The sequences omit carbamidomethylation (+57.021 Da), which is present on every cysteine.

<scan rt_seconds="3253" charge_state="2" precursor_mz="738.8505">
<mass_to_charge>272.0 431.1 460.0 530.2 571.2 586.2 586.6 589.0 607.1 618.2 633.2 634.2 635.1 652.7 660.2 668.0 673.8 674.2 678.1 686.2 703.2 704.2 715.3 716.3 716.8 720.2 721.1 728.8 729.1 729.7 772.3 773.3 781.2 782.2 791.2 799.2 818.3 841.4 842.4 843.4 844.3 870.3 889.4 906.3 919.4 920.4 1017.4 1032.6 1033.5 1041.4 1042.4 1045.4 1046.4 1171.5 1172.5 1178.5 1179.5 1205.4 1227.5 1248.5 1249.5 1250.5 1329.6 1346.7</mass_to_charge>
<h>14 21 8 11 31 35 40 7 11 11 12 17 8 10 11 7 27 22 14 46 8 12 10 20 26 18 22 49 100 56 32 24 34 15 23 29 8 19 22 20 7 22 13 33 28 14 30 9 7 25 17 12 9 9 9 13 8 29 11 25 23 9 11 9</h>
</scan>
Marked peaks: 272.0 [y2 +PR] | 571.2 [y5 +PSD] | 686.2 [y6 +D] | 799.2 [y7 +L] | 870.3 [y8 +A] | 1017.4 [y9 +F] | 460.0 [b5] | 607.1 [b6 +F] | 678.1 [b7 +A] | 791.2 [b8 +L] | 906.3 [b9 +D] | 1205.4 [b12 +PSD] | 1171.5 [y11-H2O] | 586.2 [y11-H2O++] | 589.0 [b6-H2O] | 660.2 [b7-H2O] | 729.7 [precursor-H2O++]
Match: SAETAFALDPSDPR
ID confidence: 99%
Molecular formula: C63H97N17O24
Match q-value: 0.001
Observed mass: 1475.686 Da

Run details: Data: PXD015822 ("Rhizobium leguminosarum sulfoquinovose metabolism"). Sampled organism(s): Rhizobium cf. leguminosarum. Experimental condition: material: whole cell lysate; treatment: sulfoquinovose. Proteins were digested with trypsin. Acquired on LTQ Orbitrap Elite with CID. Expect fragment mass errors of up to 0.5 m/z.